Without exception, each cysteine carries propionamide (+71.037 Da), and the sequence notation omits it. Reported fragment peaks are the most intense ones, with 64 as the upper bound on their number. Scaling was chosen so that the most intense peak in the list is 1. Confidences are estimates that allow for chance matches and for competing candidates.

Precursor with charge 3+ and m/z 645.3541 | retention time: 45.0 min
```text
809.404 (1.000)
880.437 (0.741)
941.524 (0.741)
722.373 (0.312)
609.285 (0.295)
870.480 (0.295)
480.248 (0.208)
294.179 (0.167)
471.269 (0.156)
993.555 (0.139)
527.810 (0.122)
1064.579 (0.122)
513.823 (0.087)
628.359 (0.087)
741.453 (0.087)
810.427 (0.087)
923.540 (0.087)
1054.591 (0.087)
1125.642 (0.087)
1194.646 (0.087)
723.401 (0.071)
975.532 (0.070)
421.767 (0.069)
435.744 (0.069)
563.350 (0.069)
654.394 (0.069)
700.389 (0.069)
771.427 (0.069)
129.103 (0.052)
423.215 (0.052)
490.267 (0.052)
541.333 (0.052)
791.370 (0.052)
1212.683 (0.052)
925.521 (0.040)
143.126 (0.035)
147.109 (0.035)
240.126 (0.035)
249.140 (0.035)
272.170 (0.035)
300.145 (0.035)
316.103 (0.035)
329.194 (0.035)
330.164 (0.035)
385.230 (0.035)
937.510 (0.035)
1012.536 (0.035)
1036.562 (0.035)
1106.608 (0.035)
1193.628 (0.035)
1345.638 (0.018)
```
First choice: GIEKLSIEALASLEGEFK, very strong
Molecular formula: C87H144N20O29
Theoretical neutral mass: 1933.0408 Da
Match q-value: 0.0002
Source protein: creatine kinase (ckmb, A0A8C4FDU7)
Position in protein: 157-174
Taxon: Dicentrarchus labrax
Measured neutral mass: 1933.040 Da
Order not fixed by the main ion series: G1-L5, G15-E16, F17-K18
Peak annotations:
- 294.179: y(2)
- 480.248: y(4)
- 609.285: y(5)
- 722.373: y(6)
- 809.404: y(7)
- 880.437: y(8)
- 1064.579: y(10)
- 1193.628: y(11)
- 541.333: b(5)
- 628.359: b(6)
- 741.453: b(7)
- 870.480: b(8)
- 435.744: b(8)++
- 941.524: b(9)
- 471.269: b(9)++
- 527.810: b(10)++
- 1125.642: b(11)
- 1212.683: b(12)
- 129.103: y(1)-H2O
- 975.532: y(9)-H2O
- 654.394: b(13)-H2O++
- 330.164: int. SIE

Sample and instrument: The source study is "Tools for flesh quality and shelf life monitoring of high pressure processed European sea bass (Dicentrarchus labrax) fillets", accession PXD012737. The sample was taken from Dicentrarchus labrax. Sample conditions: run type: pooled QC. Protein digestion was performed with trypsin. Instrument: TripleTOF 5600.